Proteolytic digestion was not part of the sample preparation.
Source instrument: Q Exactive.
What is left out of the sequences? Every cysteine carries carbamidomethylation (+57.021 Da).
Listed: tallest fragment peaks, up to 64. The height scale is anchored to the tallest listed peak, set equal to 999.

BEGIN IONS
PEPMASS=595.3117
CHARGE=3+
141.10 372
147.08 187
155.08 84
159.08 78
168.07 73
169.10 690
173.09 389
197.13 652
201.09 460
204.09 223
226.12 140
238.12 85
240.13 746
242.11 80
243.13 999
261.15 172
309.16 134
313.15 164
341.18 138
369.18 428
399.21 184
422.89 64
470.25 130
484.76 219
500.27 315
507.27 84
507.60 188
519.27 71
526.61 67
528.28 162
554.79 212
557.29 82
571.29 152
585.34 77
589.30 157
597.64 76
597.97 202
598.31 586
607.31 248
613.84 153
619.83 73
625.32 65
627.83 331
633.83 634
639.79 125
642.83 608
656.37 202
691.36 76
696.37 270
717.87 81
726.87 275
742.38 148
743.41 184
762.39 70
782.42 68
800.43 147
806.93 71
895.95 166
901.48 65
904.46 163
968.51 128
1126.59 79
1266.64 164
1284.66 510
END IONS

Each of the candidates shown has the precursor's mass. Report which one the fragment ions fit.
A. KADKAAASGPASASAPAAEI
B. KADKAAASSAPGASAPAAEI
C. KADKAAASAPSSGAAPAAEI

Option A, KADKAAASGPASASAPAAEI.

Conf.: confident
Peak annotations:
y2-H2O 243.13
APA internal 240.13
PA internal 169.10
b15-H2O++ 633.83
b15++ 642.83
b14-H2O++ 598.31
b15 1284.66
AE internal 201.09
PAAE internal 369.18
AE-CO internal 173.09
PA-CO internal 141.10
y5 500.27
b17++ 726.87
b14++ 607.31
b11++ 484.76
b13-H2O++ 554.79
b7 656.37
b8 743.41
y2 261.15
ASGP internal 313.15
b15-H2O 1266.64
b12++ 528.28
prec-H2O+++ 589.30
b9 800.43
GPA internal 226.12
b11 968.51
GP internal 155.08
b17-H2O++ 717.87
SGP internal 242.11
b13 1126.59
AS internal 159.08
b6 585.34
b16++ 691.36
b12-H2O++ 519.27
b18++ 762.39
b9-H2O 782.42